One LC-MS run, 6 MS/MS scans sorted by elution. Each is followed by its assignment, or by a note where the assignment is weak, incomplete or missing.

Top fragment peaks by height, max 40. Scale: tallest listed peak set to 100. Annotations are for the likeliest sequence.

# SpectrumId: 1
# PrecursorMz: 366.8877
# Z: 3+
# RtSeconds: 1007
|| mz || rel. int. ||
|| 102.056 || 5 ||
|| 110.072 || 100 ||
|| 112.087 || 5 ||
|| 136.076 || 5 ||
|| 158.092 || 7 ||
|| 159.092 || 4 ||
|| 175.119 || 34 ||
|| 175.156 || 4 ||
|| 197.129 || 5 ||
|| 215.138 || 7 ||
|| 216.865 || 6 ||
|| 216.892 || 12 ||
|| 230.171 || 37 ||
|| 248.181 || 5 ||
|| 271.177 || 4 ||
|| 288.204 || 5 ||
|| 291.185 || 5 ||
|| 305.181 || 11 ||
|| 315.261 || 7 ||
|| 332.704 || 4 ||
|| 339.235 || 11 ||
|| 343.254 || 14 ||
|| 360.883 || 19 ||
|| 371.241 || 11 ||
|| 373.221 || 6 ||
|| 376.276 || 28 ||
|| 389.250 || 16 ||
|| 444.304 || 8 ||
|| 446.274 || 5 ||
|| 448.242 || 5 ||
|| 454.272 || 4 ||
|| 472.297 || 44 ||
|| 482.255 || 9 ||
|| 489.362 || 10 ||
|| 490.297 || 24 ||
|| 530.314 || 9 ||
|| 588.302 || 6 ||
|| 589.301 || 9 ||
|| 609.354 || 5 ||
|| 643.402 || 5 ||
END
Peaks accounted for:
  175.119 y1
  288.204 y2
  389.250 y3
  490.297 y4
  343.254 b1
  472.297 b2
  609.354 b3
  305.181 b3++
  158.092 y1-NH3
  271.177 y2-NH3
  371.241 y3-H2O
  315.261 a1
  444.304 a2
  360.883 prec-H2O+++
  197.129 TL-H2O internal
  215.138 TL internal
  102.056 immonium E
  110.072 immonium H
  112.087 immonium R-NH3
  230.171 whole tag
Leading candidate: (tmt)-LEHTTLR
How sure: 99%
Share of listed intensity explained: 71%

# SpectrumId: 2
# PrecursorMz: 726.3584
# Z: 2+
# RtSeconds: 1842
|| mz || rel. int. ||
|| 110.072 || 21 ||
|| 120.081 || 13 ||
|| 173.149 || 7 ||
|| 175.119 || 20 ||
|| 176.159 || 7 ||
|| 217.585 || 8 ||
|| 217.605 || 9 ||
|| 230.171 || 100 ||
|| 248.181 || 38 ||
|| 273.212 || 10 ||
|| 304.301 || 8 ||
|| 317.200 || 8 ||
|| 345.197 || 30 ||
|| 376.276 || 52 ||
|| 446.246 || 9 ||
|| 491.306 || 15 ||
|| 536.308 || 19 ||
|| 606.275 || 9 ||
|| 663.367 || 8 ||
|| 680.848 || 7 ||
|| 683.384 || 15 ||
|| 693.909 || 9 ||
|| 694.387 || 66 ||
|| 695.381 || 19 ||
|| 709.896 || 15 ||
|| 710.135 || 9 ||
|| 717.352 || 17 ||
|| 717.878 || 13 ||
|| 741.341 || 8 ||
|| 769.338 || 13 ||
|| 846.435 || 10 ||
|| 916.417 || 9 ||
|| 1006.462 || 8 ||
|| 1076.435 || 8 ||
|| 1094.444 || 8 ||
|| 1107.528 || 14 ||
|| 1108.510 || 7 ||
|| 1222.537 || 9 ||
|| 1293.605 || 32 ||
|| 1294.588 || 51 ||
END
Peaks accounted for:
  376.276 y1
  536.308 y2
  683.384 y3
  846.435 y4
  1006.462 y5
  1107.528 y6
  345.197 b1
  446.246 b2
  606.275 b3
  769.338 b4
  916.417 b5
  1076.435 b6
  317.200 a1
  741.341 a4
  717.352 prec-H2O++
  120.081 immonium F
  230.171 whole tag
Leading candidate: (tmt)-DTC(cam)YFC(cam)K(tmt)
How sure: 99%
Share of listed intensity explained: 46%

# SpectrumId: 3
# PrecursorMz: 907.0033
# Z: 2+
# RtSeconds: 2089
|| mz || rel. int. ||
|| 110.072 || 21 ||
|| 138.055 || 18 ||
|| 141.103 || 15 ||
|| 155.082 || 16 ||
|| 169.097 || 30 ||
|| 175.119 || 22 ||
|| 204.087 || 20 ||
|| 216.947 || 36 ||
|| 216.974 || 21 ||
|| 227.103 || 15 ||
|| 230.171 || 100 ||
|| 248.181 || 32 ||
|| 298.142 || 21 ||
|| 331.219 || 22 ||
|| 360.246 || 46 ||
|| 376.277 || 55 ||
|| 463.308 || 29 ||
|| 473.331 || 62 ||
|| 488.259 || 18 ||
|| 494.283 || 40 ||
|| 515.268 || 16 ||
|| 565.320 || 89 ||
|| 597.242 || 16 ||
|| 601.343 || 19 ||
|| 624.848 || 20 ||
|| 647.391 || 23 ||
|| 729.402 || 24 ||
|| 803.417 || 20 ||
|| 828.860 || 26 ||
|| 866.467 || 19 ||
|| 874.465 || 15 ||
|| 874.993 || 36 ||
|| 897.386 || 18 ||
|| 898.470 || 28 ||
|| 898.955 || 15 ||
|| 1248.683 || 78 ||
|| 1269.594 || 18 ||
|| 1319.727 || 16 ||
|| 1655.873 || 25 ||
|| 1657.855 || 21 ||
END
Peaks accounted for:
  376.277 y1
  463.308 y2
  1248.683 y9
  624.848 y9++
  1319.727 y10
  331.219 b1
  494.283 b2
  565.320 b3
  866.467 b6
  230.171 whole tag
Leading candidate: (tmt)-TYAPGFQQEVSK(tmt)
How sure: 99%
Share of listed intensity explained: 40%

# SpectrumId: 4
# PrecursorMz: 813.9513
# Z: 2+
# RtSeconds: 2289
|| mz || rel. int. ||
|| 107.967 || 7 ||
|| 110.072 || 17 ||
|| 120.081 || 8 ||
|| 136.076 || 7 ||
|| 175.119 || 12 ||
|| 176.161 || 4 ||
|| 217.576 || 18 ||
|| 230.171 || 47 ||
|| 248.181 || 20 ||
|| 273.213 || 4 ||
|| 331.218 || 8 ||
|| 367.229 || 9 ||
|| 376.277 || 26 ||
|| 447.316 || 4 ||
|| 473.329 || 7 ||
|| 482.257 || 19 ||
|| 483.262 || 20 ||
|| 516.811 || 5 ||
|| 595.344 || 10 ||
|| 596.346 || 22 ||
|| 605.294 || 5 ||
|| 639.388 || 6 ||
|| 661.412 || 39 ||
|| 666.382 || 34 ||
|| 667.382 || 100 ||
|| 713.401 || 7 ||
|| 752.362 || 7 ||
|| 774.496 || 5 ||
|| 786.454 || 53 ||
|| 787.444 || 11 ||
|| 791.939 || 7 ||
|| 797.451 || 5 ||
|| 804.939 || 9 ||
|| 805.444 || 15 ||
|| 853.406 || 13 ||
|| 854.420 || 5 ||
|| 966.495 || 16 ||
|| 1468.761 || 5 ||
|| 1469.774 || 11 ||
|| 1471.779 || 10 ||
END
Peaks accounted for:
  376.277 y1
  661.412 y4
  774.496 y5
  331.218 b1
  605.294 b3
  752.362 b4
  853.406 b5
  966.495 b6
  804.939 prec-H2O++
  805.444 prec-NH3++
  120.081 immonium F
  230.171 whole tag
Leading candidate: (tmt)-TC(cam)NFTLPSTK(tmt)
How sure: 99%
Share of listed intensity explained: 31%

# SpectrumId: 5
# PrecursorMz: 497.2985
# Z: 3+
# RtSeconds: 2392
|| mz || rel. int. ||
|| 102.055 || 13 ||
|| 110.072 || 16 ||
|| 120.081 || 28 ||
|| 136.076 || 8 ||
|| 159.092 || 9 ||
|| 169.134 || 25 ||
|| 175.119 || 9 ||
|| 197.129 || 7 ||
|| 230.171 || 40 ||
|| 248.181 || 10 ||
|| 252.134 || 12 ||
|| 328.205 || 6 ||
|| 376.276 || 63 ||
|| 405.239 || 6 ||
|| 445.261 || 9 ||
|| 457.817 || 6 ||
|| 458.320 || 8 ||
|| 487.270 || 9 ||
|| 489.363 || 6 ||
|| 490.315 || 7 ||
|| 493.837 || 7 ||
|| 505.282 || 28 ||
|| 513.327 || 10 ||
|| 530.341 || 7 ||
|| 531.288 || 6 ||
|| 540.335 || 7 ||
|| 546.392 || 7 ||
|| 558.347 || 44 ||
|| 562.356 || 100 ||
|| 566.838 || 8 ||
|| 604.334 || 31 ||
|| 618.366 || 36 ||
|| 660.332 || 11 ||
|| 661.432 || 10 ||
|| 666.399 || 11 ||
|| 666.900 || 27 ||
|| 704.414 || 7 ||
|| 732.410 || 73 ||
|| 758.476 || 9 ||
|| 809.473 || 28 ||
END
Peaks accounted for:
  376.276 y1
  562.356 y2
  661.432 y3
  758.476 y4
  505.282 b3
  618.366 b4
  732.410 b5
  487.270 b3-H2O
  704.414 a5
  169.134 PV-CO internal
  197.129 PV internal
  159.092 immonium W
  230.171 whole tag
Leading candidate: (tmt)-SSTLNPVWK(tmt)
How sure: 99%
Share of listed intensity explained: 55%

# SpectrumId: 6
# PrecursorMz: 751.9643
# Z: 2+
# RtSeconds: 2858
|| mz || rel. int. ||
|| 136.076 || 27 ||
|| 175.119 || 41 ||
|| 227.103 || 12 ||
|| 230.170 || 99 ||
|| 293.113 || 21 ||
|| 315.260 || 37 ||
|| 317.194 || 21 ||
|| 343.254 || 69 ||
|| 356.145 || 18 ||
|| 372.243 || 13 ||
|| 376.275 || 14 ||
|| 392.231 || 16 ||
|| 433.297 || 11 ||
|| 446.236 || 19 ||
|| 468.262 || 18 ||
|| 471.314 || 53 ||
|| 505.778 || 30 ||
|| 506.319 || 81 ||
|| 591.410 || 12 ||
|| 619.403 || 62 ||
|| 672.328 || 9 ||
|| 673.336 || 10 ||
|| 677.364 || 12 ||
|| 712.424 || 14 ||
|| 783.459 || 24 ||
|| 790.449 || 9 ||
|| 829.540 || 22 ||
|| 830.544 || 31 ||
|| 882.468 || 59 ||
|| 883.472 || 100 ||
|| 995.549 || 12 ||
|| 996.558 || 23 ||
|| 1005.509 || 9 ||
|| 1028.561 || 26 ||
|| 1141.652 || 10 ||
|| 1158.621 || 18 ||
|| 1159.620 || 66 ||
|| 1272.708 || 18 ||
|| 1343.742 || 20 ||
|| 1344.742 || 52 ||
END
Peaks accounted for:
  376.275 y1
  230.170 whole tag
Leading candidate: (tmt)-TVIDDLIQK(tmt)
How sure: 60%
Also possible: other, 40%

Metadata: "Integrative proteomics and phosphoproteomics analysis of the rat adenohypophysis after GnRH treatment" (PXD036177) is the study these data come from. Sample: Rattus norvegicus. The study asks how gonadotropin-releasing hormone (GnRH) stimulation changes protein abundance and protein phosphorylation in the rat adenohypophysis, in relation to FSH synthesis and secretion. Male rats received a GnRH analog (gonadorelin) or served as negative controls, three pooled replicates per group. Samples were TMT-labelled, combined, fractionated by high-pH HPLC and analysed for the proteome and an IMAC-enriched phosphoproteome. Sample conditions: material: adenohypophysis; multiplexed conditions: negative control and GnRH (gonadorelin) treated. Peptides were generated by digestion with trypsin. Fragment spectra were generated by HCD and measured on Q Exactive HF.